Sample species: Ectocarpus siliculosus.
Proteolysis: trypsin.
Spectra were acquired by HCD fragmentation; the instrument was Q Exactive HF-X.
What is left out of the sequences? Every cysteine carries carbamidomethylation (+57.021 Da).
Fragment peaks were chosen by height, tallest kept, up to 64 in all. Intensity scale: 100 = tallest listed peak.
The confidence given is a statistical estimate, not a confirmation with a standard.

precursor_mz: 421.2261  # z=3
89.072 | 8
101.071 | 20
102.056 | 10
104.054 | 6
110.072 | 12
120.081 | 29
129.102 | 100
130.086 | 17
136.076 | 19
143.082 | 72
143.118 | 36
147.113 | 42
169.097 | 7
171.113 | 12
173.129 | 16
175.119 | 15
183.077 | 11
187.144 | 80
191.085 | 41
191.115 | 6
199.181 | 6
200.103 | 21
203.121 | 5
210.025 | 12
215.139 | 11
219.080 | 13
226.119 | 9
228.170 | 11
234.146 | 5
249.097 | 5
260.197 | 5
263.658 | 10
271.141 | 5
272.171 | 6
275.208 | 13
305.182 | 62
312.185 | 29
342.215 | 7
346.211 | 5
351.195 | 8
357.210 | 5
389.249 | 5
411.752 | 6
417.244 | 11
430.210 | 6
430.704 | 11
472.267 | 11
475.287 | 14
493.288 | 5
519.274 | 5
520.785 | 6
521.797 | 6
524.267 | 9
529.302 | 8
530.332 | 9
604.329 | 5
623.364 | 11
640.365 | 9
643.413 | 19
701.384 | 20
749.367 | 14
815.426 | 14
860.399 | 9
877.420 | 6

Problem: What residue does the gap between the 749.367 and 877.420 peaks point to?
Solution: A residue mass of 128.059, that of glutamine (Q), matches the observed gap of 128.053.

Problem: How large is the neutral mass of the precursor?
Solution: (m/z − 1.00728) × 3 = 1260.656 Da.

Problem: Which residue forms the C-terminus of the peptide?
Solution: It is lysine (K).

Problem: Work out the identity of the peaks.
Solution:
- 147.113: y1 +K
- 275.208: y2 +K
- 519.274: y4 +ED
- 749.367: y6 +TE
- 877.420: y7 +Q
- 524.267: y9++ +GL
- 215.139: b2 +TL
- 129.102: y1-H2O
- 130.086: y1-NH3
- 860.399: y7-NH3
- 430.210: y7-H2O++
- 430.704: y7-NH3++
- 187.144: a2
- 101.071: immonium Q
- 102.056: immonium E

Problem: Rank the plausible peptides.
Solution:
* TLGLQTEEDKK | 95%
Likely also present: SMVKNPETNLK (3+), giving b2 219.080, y2 260.197, y4 475.287, y5 604.329, y6 701.384, y7 815.426